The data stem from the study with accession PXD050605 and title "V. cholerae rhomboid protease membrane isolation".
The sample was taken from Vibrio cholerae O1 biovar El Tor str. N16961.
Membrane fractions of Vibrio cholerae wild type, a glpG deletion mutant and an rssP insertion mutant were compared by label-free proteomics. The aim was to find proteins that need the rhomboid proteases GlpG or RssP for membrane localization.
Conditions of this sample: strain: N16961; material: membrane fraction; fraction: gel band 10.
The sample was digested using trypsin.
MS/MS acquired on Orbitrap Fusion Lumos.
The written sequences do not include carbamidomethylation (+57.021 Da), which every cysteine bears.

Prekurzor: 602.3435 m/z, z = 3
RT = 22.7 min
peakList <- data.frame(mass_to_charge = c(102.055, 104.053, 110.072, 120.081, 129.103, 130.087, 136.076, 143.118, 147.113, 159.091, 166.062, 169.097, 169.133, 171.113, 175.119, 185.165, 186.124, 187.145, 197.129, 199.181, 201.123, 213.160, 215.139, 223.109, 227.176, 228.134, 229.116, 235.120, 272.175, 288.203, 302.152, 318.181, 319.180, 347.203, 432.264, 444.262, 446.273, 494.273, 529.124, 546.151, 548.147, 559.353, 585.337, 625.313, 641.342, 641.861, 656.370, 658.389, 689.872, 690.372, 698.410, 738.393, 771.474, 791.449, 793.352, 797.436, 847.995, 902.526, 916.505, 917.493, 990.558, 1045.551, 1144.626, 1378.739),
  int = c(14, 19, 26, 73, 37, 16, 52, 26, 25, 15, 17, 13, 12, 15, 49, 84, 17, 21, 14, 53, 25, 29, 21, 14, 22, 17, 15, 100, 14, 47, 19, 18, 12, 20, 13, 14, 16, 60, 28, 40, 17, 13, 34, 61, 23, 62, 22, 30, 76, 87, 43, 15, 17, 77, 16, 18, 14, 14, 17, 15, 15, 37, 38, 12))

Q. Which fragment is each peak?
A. y1 +R (175.119), y4 +AIS (446.273), y5 +I (559.353), y8 +DLE (916.505), y9 +E (1045.551), y10 +V (1144.626), y11 2+ +H (641.342), y12 +P (1378.739), y12 2+ (689.872), b2 +IV (213.160), a2 (185.165), E immonium (102.055), H immonium (110.072), y12 2+ 13C (690.372)

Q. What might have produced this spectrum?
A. IVTLPHVEDLEIAISR (near certain, 99%)

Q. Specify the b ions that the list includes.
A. b2.